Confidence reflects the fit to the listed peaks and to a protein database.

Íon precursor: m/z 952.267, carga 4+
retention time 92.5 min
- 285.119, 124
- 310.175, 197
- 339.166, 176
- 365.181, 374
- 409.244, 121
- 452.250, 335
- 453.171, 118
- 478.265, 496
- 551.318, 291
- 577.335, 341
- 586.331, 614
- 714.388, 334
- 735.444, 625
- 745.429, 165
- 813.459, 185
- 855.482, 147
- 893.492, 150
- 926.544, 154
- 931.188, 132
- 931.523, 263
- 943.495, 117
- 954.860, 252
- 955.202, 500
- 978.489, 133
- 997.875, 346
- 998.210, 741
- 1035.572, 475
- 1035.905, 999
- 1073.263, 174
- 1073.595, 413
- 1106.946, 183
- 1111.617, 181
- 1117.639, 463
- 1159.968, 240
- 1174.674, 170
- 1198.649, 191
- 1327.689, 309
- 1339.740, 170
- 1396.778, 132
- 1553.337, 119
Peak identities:
310.175,y2 +YK
409.244,y3 +V
735.444,y12(2+)
1117.639,y19(2+)
745.429,y19(3+)
1339.740,y23(2+)
893.492,y23(3+)
931.188,y24(3+) +L
954.860,y25(3+) +A
997.875,y26(3+) +E
1035.572,y27(3+) +L
1073.263,y28(3+) +L
1106.946,y29(3+) +T
931.523,y24(3+) iso1
955.202,y25(3+) iso1
998.210,y26(3+) iso1
1035.905,y27(3+) iso1
1073.595,y28(3+) iso1
Suggested sequence: GNASGTTLLEALDCILPPTRPTDKPLRLPLQDVYK
Certainty: 90%
Modified residues: none; Molecular formula: C169H281N45O52S; Matched intensity: 55%; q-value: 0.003; Observed mass: 3805.039 Da; Specificity: one end was not made by the enzyme; Order taken from the database: G1-T6, D13-L16, P17-D23, K24-D32, Y34-K35

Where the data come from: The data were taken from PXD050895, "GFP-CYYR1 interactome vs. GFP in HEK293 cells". The sample was prepared from Homo sapiens. Recorded for this sample: strain: HEK293; material: cell lysate; extract: GFP-Trap affinity pull-down. The sample was digested using trypsin. Spectra from Q Exactive HF-X, fragmentation method HCD.